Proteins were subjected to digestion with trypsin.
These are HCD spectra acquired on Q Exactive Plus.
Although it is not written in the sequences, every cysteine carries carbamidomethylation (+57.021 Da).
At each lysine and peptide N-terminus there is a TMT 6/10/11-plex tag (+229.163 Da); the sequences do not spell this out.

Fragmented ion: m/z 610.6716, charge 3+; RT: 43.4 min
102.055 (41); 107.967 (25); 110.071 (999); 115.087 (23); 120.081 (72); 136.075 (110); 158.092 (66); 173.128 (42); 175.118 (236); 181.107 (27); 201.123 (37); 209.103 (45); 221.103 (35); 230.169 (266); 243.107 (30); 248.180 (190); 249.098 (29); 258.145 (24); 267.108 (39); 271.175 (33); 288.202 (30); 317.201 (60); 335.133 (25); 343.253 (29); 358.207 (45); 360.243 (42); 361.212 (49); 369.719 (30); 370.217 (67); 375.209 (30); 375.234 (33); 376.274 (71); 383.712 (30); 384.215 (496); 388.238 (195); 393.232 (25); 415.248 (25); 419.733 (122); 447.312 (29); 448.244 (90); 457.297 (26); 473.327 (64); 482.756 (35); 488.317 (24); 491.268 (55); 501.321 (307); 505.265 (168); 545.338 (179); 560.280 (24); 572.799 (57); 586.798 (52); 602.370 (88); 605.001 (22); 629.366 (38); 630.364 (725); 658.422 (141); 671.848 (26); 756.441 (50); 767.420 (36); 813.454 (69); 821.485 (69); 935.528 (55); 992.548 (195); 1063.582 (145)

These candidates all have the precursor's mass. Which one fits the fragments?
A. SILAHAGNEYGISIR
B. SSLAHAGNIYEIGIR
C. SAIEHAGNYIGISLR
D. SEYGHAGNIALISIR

Selected: C, SAIEHAGNYIGISLR. In terms of matched b and y ions, the counts are 7 for A, 3 for B, 21 for C and 6 for D.

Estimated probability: 0.99
Matched peaks: {"175.118": "y1", "288.202": "y2", "375.234": "y3", "488.317": "y4", "545.338": "y5", "658.422": "y6", "821.485": "y7", "935.528": "y8", "992.548": "y9", "1063.582": "y10", "317.201": "b1", "388.238": "b2", "501.321": "b3", "630.364": "b4", "767.420": "b5", "384.215": "b5^2", "419.733": "b6^2", "448.244": "b7^2", "505.265": "b8^2", "586.798": "b9^2", "671.848": "b11^2", "158.092": "y1-NH3", "271.175": "y2-NH3", "358.207": "y3-NH3", "375.209": "b5-H2O^2", "360.243": "a2", "473.327": "a3", "602.370": "a4", "605.001": "prec-NH3^3", "173.128": "internal IS-CO", "181.107": "internal HA-CO", "201.123": "internal IS", "209.103": "internal HA", "243.107": "internal AGN", "249.098": "internal EH-H2O", "258.145": "internal GIS", "267.108": "internal EH", "335.133": "internal GNY", "102.055": "imm E", "110.071": "imm H", "136.075": "imm Y", "230.169": "cleaved tag"}